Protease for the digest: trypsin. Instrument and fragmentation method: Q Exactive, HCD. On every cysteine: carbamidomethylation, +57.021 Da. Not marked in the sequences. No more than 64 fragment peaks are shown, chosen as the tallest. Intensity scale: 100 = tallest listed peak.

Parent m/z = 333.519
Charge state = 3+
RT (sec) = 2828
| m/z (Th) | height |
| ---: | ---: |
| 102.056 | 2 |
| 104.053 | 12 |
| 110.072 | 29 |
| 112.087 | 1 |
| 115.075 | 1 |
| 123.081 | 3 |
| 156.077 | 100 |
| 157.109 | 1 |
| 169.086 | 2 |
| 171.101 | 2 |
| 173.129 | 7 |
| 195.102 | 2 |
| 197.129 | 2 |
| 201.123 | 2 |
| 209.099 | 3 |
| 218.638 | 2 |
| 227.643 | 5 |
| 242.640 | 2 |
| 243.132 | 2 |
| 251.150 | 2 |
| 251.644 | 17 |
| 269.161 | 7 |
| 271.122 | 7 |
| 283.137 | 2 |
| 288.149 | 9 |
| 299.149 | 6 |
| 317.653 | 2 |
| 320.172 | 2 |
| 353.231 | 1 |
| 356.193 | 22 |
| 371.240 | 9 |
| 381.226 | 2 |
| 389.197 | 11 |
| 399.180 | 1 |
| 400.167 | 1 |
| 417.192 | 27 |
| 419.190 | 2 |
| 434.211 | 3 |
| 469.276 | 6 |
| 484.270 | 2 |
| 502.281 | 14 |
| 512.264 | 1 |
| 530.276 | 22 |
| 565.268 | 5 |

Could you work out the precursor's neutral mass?
By the relation M = (m/z − 1.00728) × 3, M is 997.535 Da.

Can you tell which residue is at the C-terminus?
H, that is, histidine.

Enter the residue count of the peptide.
Length: 8 residues.

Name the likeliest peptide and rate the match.
* MREIISIH | 99%

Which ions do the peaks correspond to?
102.056 immonium E | 104.053 immonium M | 110.072 immonium H | 112.087 immonium R-NH3 | 156.077 y(1) | 173.129 int(IS-CO) | 201.123 int(IS) | 209.099 b(3)++ | 251.150 y(2)-H2O | 269.161 y(2) | 271.122 b(2)-NH3 | 288.149 b(2) | 356.193 y(3) | 389.197 a(3) | 399.180 b(3)-H2O | 400.167 b(3)-NH3 | 417.192 b(3) | 469.276 y(4) | 502.281 a(4) | 512.264 b(4)-H2O | 530.276 b(4)

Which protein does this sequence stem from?
Tubulin alpha chain (AXG93_745s1170, A0A176VT71), residues 1 to 8 (not unique: other genes encoding it, 1).

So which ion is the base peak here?
The ion y(1) accounts for m/z 156.077: the last residue (H), charge 1+.

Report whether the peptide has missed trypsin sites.
missed=1; after R2.